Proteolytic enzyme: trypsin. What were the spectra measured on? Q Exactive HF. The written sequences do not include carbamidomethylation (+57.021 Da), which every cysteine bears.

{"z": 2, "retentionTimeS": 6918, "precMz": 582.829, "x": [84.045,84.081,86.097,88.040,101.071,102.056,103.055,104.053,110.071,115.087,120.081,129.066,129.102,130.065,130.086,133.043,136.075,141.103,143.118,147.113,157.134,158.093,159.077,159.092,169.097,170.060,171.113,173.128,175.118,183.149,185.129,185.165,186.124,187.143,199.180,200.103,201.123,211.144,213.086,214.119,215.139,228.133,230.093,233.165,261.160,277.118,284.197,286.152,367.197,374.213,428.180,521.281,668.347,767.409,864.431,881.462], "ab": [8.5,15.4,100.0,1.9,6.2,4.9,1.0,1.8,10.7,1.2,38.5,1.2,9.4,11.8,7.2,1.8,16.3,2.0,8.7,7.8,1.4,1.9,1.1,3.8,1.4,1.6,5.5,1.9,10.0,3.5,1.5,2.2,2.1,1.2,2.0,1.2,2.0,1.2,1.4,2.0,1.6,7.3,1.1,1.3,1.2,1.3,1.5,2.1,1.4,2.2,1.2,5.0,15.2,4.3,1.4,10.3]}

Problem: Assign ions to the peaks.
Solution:
* 175.118 = y1 +R
* 374.213 = y3 +AQ
* 521.281 = y4 +F
* 668.347 = y5 +F
* 767.409 = y6 +V
* 881.462 = y7 +N
* 171.113 = b2 +GL
* 284.197 = b3 +I
* 158.093 = y1-17
* 286.152 = y2-17
* 864.431 = y7-17
* 143.118 = a2
* 186.124 = NV-28 internal
* 200.103 = AQ internal
* 214.119 = NV internal
* 228.133 = IN internal
* 84.045 = immonium Q-17
* 86.097 = immonium L/I
* 101.071 = immonium Q
* 120.081 = immonium F

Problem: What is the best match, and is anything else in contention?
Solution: GLINVFFAQR (confidence 0.99)